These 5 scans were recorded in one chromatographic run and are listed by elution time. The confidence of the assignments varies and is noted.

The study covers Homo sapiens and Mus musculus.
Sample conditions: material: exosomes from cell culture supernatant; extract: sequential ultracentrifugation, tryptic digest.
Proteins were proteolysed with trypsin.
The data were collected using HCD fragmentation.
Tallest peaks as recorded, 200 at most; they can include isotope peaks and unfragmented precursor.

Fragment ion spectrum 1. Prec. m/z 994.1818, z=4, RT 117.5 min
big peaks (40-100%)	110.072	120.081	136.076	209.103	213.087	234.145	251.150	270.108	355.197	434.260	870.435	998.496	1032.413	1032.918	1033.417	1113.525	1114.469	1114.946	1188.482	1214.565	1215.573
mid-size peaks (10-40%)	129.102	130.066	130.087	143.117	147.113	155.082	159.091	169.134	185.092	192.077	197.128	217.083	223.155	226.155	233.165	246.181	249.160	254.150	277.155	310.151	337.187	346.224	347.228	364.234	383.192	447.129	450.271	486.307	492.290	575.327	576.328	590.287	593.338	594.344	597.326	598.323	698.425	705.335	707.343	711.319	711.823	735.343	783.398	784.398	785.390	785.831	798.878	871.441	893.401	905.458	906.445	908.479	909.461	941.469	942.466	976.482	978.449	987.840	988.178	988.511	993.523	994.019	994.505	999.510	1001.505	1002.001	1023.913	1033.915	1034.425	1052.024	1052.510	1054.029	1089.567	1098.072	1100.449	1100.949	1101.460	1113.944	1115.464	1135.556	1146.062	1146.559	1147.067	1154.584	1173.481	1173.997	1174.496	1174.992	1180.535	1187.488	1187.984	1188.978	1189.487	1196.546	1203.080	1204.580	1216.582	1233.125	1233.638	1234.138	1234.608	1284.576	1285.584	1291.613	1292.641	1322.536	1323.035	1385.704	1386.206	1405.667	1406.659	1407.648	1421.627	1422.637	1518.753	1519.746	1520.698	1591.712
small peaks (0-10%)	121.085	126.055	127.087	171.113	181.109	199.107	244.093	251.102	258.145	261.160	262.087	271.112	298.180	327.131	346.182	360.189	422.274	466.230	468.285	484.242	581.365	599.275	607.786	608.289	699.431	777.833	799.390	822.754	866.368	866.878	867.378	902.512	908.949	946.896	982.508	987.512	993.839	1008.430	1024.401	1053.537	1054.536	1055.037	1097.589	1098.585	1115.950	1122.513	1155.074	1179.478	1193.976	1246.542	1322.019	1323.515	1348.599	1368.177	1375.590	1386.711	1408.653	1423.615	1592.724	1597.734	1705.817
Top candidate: VYSYAHGWM[+15.9949]HQGWNC[+57.0215]GDYFPDGITN[+0.9840]GASWYSLSK via the M+2 peak [0.90]
Ions assigned: 120.081 [immonium F]; 270.108 [int. PDG]; 1214.565 [y11]; 136.076 [immonium Y]; 1215.573 [y11+i]; 1113.525 [y10]; 110.072 [immonium H]; 870.435 [y7]; 998.496 [y9]; 434.260 [y4]; 234.145 [y2]; 1114.946 [b18^2]; 597.326 [y5]; 159.091 [immonium W]; 129.102 [y1-18]; 147.113 [y1]; 783.398 [y6]; 871.441 [y7+i]; 383.192 [y6-18^2]; 941.469 [y8]; 1216.582 [y11+2i]; 942.466 [y8+i]; 130.087 [y1-17]; 784.398 [y6+i]; 447.129 [int. NC[+57.0215]GD]; 1196.546 [y11-18]; 798.878 [y15^2]; 607.786 [y11^2]; 1179.478 [b19-18^2]; 1024.401 [b17-18^2]; 271.112 [int. PDG+i]; 599.275 [y11-17^2]; 608.289 [y11^2+i]; 484.242 [int. PDGIT]; 244.093 [int. N[+0.9840]GA]; 121.085 [immonium F+i]

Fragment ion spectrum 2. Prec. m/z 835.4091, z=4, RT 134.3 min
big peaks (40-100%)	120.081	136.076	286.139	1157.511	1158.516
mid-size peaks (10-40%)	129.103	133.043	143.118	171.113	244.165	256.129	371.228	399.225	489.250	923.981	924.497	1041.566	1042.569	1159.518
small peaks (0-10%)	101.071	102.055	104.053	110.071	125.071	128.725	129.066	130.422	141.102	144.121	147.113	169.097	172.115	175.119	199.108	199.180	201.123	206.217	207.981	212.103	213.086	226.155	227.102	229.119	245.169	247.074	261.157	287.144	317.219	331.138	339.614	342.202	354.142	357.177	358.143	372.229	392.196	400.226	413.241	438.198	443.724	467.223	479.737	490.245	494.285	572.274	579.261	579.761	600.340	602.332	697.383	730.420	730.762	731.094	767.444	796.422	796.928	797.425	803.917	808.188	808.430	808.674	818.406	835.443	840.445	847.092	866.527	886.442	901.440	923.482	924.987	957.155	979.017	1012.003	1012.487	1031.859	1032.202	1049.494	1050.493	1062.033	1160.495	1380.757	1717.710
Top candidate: TPMEIFVC[+57.0215]AYFMPASPNPELPDVKLPMNK via the M+2 peak [0.55] or TPMEIFVC[+57.0215]AYFMPASPN[+0.9840]PELPDVKLPMNK via the M+1 peak [0.40]
Ions assigned, taking the likeliest candidate: 120.081 [immonium F]; 136.076 [immonium Y]; 171.113 [a2]; 489.250 [y4]; 129.103 [y1-18]; 1041.566 [y9]; 923.981 [y17^2]; 1042.569 [y9+i]; 133.043 [immonium C(cam)]; 256.129 [int. PAS]; 147.113 [y1]; 796.928 [y14^2+i]; 1049.494 [b9]; 467.223 [int. PASPN]; 199.108 [b2]; 796.422 [y14^2]; 602.332 [y5]; 1050.493 [b9+i]; 104.053 [immonium M]; 1380.757 [y12]; 261.157 [y2]; 572.274 [b5]; 358.143 [int. PME]; 818.406 [b7]; 392.196 [y3]; 438.198 [int. PNPE]; 797.425 [y14^2+2i]; 730.420 [y6]; 172.115 [a2+i]; 102.055 [immonium E]

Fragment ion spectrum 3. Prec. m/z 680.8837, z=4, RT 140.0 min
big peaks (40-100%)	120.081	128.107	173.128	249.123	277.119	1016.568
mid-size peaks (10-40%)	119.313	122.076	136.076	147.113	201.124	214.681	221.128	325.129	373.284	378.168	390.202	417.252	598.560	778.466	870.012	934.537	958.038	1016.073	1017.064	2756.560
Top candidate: VTFELVYEELLARHLGAYELLLK via the M+1 peak [0.90]
Ions assigned: 120.081 [immonium F]; 173.128 [a2]; 277.119 [int. FE]; 1016.568 [y17^2+i]; 249.123 [int. TF]; 136.076 [immonium Y]; 201.124 [b2]; 147.113 [y1]; 373.284 [y3]; 934.537 [y16^2]; 221.128 [int. TF-28]; 1017.064 [y17^2+2i]; 1016.073 [y17^2]; 870.012 [y15^2]; 378.168 [int. TFE]; 778.466 [y6]; 390.202 [int. FEL]

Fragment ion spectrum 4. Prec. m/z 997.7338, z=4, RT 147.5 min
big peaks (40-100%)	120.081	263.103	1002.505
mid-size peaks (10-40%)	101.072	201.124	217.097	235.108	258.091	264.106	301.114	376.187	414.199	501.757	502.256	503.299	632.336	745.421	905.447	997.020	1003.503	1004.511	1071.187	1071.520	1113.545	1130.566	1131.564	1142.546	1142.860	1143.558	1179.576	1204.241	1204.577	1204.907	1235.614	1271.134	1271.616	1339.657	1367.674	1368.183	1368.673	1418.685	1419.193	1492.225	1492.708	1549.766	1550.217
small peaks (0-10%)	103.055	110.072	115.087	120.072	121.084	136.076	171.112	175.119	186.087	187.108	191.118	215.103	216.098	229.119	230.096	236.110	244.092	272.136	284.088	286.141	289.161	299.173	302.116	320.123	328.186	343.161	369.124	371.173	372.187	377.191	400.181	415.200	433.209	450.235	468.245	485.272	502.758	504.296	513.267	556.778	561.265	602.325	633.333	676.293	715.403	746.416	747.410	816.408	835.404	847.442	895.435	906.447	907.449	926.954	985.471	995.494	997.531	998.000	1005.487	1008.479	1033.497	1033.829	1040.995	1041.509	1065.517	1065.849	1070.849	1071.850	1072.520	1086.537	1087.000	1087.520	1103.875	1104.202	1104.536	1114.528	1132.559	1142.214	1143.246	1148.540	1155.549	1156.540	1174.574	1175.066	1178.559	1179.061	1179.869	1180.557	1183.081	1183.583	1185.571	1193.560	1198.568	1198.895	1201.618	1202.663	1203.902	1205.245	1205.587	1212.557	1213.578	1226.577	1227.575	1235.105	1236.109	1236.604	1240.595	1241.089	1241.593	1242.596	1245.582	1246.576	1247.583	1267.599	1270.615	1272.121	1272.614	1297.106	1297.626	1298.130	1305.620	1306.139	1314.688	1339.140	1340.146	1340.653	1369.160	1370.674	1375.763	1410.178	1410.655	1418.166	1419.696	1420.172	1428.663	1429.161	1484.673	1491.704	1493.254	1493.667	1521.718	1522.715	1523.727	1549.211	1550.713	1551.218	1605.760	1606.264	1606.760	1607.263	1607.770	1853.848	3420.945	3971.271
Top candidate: FDLGQDVIDFTGHALALYRTDDYLDQPC[+57.0215]LETINR via the M+3 peak [0.98]
Ions assigned: 120.081 [immonium F]; 263.103 [b2]; 1002.505 [y8]; 235.108 [a2]; 501.757 [y8^2]; 1003.503 [y8+i]; 1130.566 [y9]; 301.114 [int. GQD]; 745.421 [y6]; 1131.564 [y9+i]; 905.447 [y7]; 632.336 [y5]; 502.256 [y8^2+i]; 1368.183 [y23^2+i]; 1204.577 [y31^3+2i]; 1071.187 [y27^3+i]; 101.072 [immonium Q]; 503.299 [y4]; 1235.614 [y20^2+i]; 201.124 [int. DL-28]; 1367.674 [y23^2]; 1004.511 [y8+2i]; 414.199 [int. DLGQ]; 1204.907 [y31^3+3i]; 1142.546 [y29^3+i]; 1368.673 [y23^2+2i]; 1113.545 [y9-17]; 1071.520 [y27^3+2i]; 376.187 [b3]; 258.091 [int. PC[+57.0215]]; 264.106 [b2+i]; 1492.225 [b26^2]; 1204.241 [y31^3+i]; 1521.718 [y12]; 1606.760 [y27^2+2i]; 229.119 [int. DL]; 175.119 [y1]; 1606.264 [y27^2+i]; 1132.559 [y9+2i]; 1605.760 [y27^2]; 299.173 [int. LGQ]; 906.447 [y7+i]; 216.098 [int. QD-28]; 400.181 [int. GQDV]; 1305.620 [b23-17^2]; 1104.202 [y28^3+i]; 1104.536 [y28^3+2i]; 1179.061 [y19^2+i]; 1236.109 [y20^2+2i]; 121.084 [immonium F+i]; 110.072 [immonium H]; 1270.615 [y21^2]; 244.092 [int. QD]; 1522.715 [y12+i]; 186.087 [int. GQ]; 502.758 [y8^2+2i]; 1235.105 [y20^2]; 1418.166 [y24^2]; 1071.850 [y27^3+3i]; 1491.704 [y25^2]; 1607.263 [y27^2+3i]; 215.103 [int. DV]; 676.293 [b6]; 136.076 [immonium Y]; 1178.559 [y19^2]; 187.108 [int. DV-28]; 1245.582 [y10]; 1142.214 [y29^3]; 328.186 [int. DVI]; 1236.604 [y20^2+3i]; 1549.211 [y26^2]; 433.209 [b4]; 1428.663 [b13-17]; 171.112 [int. LG]; 415.200 [int. DLGQ+i]; 1203.902 [y31^3]; 1246.576 [y10+i]; 1339.140 [y22^2]; 1227.575 [y10-18]; 236.110 [a2+i]; 230.096 [int. PC[+57.0215]-28]; 1070.849 [y27^3]; 371.173 [int. PC[+57.0215]L]; 1226.577 [y20-17^2]; 1103.875 [y28^3]; 343.161 [int. QDV]; 504.296 [int. ALYR]; 556.778 [y9-18^2]; 1523.727 [y12+2i]; 561.265 [b5]; 985.471 [b9-18]; 302.116 [int. GQD+i]; 289.161 [y2]; 1370.674 [b24^2]; 1247.583 [y10+2i]; 377.191 [b3+i]; 286.141 [int. DLG]; 272.136 [y2-17]; 907.449 [y7+2i]

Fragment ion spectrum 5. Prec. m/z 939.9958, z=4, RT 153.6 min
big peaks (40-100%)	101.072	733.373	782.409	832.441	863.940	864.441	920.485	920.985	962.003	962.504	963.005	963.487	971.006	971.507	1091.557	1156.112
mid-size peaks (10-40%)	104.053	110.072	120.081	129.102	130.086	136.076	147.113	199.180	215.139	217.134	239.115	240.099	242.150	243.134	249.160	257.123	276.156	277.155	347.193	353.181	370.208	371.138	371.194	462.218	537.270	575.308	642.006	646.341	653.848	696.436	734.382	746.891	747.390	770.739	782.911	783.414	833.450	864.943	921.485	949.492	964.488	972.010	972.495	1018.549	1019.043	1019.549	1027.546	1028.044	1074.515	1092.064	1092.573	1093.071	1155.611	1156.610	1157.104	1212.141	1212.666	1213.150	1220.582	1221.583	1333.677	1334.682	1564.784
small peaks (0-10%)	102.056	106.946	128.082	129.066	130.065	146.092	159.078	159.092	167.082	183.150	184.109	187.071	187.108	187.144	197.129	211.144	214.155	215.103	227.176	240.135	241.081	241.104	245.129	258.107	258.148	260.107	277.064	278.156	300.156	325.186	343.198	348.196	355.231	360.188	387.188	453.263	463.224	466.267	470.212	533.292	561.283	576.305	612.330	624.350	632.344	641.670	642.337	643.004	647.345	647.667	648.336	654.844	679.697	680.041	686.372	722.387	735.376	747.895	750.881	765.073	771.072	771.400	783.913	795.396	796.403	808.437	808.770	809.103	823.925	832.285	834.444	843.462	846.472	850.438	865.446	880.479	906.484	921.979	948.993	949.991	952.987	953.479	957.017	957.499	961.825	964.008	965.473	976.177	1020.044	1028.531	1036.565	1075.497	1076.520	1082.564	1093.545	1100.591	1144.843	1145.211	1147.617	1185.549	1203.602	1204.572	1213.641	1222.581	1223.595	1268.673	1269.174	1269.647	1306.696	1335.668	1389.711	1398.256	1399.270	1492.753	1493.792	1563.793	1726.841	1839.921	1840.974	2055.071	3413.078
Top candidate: YIFHSFIERLWAYLTIQQLLEQMVSALDAEK via the M+1 peak [0.99]
Ions assigned: 962.504 [b15-18^2+i]; 733.373 [y7]; 962.003 [b15-18^2]; 832.441 [y8]; 963.005 [b15-18^2+2i]; 863.940 [b13^2]; 971.006 [b15^2]; 963.487 [y9]; 864.441 [b13^2+i]; 920.485 [b14^2]; 971.507 [b15^2+i]; 920.985 [b14^2+i]; 1091.557 [y10]; 1156.112 [b18^2+i]; 782.409 [b12^2]; 101.072 [immonium Q]; 462.218 [y4]; 646.341 [y6]; 1019.043 [b16-18^2+i]; 972.010 [b15^2+2i]; 1220.582 [y11]; 782.911 [b12^2+i]; 257.123 [int. QQ]; 240.099 [int. EQ-18]; 833.450 [y8+i]; 1018.549 [b16-18^2]; 734.382 [y7+i]; 864.943 [b13^2+2i]; 1019.549 [b16-18^2+2i]; 347.193 [y3]; 1155.611 [b18^2]; 921.485 [b14^2+2i]; 575.308 [y5]; 1333.677 [y12]; 242.150 [int. IQ]; 964.488 [y9+i]; 1221.583 [y11+i]; 371.194 [int. LEQ]; 1156.610 [b18^2+2i]; 1334.682 [y12+i]; 783.414 [b12^2+2i]; 1074.515 [y10-17]; 110.072 [immonium H]; 243.134 [int. IE]; 136.076 [immonium Y]; 147.113 [y1]; 249.160 [a2]; 215.139 [int. LT]; 747.390 [b11^2+i]; 1157.104 [b18^2+3i]; 353.181 [int. LEQ-18]; 104.053 [immonium M]; 1028.044 [b16^2+i]; 120.081 [immonium F]; 370.208 [int. IQQ]; 199.180 [int. LL-28]; 1212.141 [b19^2]; 537.270 [y10-18^2]; 276.156 [y2]; 277.155 [b2]; 130.086 [y1-17]; 1564.784 [b12+i]; 129.102 [y1-18]; 770.739 [b18^3]; 653.848 [b10^2]; 1027.546 [b16^2]; 746.891 [b11^2]; 647.345 [y6+i]; 187.108 [int. VS]; 561.283 [b4]; 1492.753 [b11]; 463.224 [y4+i]; 1563.793 [b12]; 258.148 [y2-18]; 771.400 [b18^3+2i]; 187.144 [int. LT-28]; 1020.044 [b16-18^2+3i]; 258.107 [int. EQ]; 771.072 [b18^3+i]; 1222.581 [y11+2i]; 214.155 [int. IQ-28]; 197.129 [int. LT-18]; 809.103 [b19^3+2i]; 1268.673 [b20^2]; 343.198 [int. TIQ]; 808.770 [b19^3+i]; 647.667 [b15^3]; 783.913 [b12^2+3i]; 387.188 [int. SALD]; 227.176 [int. LL]; 808.437 [b19^3]; 102.056 [immonium E]; 187.071 [int. DA]; 1306.696 [b10]; 865.446 [b13^2+3i]; 325.186 [int. TIQ-18]; 921.979 [b14^2+3i]; 1082.564 [b17-18^2]; 260.107 [int. QM]; 1269.174 [b20^2+i]; 278.156 [b2+i]; 355.231 [int. QLL]; 300.156 [int. ALD]; 747.895 [b11^2+2i]; 348.196 [y3+i]; 159.092 [immonium W]; 241.104 [int. EQ-18+i]; 159.078 [int. SA]